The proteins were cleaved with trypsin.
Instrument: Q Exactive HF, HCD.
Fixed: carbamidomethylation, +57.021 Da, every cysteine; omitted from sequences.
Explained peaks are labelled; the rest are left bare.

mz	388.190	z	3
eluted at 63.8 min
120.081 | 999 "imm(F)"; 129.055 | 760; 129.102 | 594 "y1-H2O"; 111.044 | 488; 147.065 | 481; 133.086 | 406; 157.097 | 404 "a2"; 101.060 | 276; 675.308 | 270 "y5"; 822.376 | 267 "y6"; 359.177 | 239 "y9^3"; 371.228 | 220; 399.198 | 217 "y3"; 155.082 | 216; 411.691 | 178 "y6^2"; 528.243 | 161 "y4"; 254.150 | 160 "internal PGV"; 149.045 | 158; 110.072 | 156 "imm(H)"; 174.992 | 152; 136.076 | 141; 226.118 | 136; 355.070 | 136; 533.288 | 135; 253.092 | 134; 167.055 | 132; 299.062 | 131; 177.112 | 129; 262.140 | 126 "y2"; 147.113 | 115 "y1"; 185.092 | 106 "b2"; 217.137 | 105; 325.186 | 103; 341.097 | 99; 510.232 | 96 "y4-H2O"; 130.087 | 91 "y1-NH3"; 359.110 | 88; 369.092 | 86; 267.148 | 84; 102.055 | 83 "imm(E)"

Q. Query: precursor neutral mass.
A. 1161.548 Da, which is the difference m/z − 1.00728 multiplied by 3.

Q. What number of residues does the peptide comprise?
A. Residues: 10.

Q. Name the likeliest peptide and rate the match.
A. SPGVFFEHDK (confidence 0.99)